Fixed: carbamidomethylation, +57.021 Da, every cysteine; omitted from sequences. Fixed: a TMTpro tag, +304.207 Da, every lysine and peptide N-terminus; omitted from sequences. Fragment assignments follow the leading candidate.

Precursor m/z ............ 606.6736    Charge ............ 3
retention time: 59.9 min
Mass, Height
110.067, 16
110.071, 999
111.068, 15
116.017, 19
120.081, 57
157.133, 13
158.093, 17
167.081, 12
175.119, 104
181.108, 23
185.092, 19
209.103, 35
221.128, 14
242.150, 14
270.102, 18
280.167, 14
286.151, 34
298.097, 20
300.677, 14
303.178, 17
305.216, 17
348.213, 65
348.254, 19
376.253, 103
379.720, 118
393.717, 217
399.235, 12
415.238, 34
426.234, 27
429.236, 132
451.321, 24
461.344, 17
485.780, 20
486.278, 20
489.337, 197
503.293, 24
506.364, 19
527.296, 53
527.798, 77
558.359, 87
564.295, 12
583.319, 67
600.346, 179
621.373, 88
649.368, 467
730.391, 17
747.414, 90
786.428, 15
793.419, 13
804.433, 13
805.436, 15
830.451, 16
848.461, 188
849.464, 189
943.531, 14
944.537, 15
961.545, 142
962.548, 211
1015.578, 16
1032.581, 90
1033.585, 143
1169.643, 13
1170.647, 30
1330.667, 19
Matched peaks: 110.071 = immonium H | 120.081 = immonium F | 158.093 = y1-17 | 167.081 = internal PS-18 | 175.119 = y1 | 181.108 = internal HA-28 | 185.092 = internal PS | 209.103 = internal HA | 242.150 = internal LQ | 270.102 = internal CH-28 | 286.151 = y2-17 | 298.097 = internal CH | 300.677 = y5^2 | 303.178 = y2 | 305.216 = cleaved tag | 348.254 = a1 | 376.253 = b1 | 393.717 = b4^2 | 399.235 = y3-17 | 426.234 = internal PSLQ | 429.236 = b5^2 | 461.344 = a2 | 485.780 = b6^2 | 486.278 = b6^2 iso1 | 489.337 = b2 | 503.293 = y4 | 527.296 = b7-18^2 | 583.319 = y5-17 | 600.346 = y5 | 621.373 = a3 | 649.368 = b3 | 730.391 = y6-17 | 747.414 = y6 | 786.428 = b4 | 830.451 = y7-18 | 848.461 = y7 | 849.464 = y7 iso1 | 943.531 = y8-18 | 944.537 = y8-18 iso1 | 961.545 = y8 | 1032.581 = y9 | 1169.643 = y10
Best candidate: ALCHALTFPSLQR (confidence 99%)
Cleavages seen: 11 of 12
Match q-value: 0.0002
Measured neutral mass: 1816.999 Da

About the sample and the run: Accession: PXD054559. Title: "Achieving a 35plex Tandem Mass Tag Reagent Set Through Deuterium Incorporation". Organism of origin: Homo sapiens. Recorded for this sample: material: cells. Digestion of the proteins employed trypsin. Precursor fragmentation: HCD.